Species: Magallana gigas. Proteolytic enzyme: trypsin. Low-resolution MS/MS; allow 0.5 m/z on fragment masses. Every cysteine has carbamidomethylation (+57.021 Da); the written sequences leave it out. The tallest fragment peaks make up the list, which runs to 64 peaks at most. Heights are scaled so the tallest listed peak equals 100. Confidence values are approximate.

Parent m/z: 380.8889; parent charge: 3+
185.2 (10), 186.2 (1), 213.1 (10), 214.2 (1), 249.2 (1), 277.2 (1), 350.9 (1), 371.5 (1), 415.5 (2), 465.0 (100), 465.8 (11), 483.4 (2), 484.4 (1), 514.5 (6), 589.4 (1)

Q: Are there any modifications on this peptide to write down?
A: No, none.

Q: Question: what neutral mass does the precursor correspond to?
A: A neutral mass of 1139.645 Da follows from (m/z − 1.00728) × 3.

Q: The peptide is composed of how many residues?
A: It contains 9 residues.

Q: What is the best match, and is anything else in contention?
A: LVVEFQHLR
How sure: high, 99%
Alternative assignments: none

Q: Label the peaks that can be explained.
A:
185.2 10 a2 or y4^3
186.2 1 ?
213.1 10 b2
214.2 1 ?
249.2 1 ?
277.2 1 ?
350.9 1 ?
371.5 1 ?
415.5 2 y6^2
465.0 100 y7^2
465.8 11 ?
483.4 2 ?
484.4 1 ?
514.5 6 y8^2
589.4 1 ?

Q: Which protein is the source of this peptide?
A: V-type proton ATPase subunit (A0A8W8K2T6), residues 79 to 87 (other genes whose proteins hold it: 1).